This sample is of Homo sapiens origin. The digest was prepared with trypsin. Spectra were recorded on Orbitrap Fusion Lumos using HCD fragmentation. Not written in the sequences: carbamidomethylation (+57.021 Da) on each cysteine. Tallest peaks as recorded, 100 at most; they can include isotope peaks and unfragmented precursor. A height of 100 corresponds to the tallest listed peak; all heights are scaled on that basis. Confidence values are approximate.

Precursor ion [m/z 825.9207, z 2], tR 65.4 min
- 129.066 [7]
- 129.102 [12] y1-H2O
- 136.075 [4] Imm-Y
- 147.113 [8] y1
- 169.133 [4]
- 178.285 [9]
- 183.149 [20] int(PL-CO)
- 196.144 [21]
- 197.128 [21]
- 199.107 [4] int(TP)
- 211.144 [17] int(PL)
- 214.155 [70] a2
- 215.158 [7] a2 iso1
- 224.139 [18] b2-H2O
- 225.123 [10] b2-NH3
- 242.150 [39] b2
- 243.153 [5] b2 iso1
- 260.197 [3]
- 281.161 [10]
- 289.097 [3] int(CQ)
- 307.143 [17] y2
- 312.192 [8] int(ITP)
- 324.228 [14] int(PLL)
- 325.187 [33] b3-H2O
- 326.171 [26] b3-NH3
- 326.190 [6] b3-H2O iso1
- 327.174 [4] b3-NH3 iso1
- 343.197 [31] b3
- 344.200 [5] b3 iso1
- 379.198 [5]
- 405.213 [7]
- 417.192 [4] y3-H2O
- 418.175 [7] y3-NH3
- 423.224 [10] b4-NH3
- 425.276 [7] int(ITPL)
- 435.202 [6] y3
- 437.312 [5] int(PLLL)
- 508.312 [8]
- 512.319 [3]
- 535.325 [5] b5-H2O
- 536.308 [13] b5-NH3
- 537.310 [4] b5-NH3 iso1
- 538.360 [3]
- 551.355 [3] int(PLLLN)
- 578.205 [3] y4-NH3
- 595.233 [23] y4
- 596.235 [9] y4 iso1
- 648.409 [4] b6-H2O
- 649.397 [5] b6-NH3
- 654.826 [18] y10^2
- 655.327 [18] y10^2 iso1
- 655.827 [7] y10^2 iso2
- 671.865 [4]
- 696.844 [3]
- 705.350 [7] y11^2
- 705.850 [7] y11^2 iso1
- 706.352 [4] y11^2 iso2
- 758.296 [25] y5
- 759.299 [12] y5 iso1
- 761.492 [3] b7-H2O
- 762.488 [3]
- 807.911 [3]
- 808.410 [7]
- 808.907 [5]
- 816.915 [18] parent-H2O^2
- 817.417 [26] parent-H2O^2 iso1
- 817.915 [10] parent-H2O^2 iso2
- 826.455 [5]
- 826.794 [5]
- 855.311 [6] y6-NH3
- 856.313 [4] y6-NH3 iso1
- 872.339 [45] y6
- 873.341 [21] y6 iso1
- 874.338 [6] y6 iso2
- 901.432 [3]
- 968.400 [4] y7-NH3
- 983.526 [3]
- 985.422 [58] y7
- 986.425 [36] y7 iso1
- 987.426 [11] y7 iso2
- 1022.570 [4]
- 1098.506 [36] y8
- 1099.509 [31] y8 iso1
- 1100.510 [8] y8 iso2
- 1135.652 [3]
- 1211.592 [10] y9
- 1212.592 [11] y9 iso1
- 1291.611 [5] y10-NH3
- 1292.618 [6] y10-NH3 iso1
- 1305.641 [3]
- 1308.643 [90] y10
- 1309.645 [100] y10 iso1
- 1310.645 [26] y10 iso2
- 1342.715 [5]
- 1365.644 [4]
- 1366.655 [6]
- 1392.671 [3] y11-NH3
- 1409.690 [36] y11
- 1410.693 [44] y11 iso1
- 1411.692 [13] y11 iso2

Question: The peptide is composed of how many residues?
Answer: 13 residues.

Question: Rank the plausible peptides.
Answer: {"QITPLLLNYCQCK": 0.99}

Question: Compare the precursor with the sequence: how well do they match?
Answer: With a calculated m/z of 825.9207, the error comes to -0.1 ppm.

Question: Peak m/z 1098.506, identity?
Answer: Peak at m/z 1098.506, assigned y8: the last 8 residues (LLNYCQCK), charge 1+.

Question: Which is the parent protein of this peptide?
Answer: AH receptor-interacting protein (AIP, O00170), residues 229 to 241.

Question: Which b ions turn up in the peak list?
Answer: b2 and b3.